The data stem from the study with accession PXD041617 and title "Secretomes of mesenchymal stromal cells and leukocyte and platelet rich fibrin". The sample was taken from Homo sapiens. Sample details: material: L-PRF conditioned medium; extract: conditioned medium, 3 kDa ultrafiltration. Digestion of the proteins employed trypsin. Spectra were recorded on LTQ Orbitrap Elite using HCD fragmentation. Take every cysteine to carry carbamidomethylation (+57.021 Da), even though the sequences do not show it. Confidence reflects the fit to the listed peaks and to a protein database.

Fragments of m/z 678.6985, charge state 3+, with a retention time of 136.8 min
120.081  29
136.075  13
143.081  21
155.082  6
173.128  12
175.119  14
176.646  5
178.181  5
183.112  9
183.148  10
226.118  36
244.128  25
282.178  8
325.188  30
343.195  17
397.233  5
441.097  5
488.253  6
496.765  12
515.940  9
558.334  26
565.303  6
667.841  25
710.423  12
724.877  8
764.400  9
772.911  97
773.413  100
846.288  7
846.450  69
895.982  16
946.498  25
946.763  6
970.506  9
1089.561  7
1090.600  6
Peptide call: [Carbamyl]-VTVFPIGIGDRYDAAQLR 0.40
Measured neutral mass: 2033.074 Da
Labelled peaks:
120.081	immonium F
136.075	immonium Y
143.081	b(1)
175.119	y(1)
226.118	b(2)-18
244.128	b(2)
325.188	b(3)-18
343.195	b(3)
488.253	y(8)-17^2
496.765	y(8)^2
558.334	y(5)
667.841	y(12)^2
764.400	y(14)-17^2
772.911	y(14)^2
773.413	y(14)^2+i
846.450	y(15)^2
895.982	y(16)^2
946.498	y(17)^2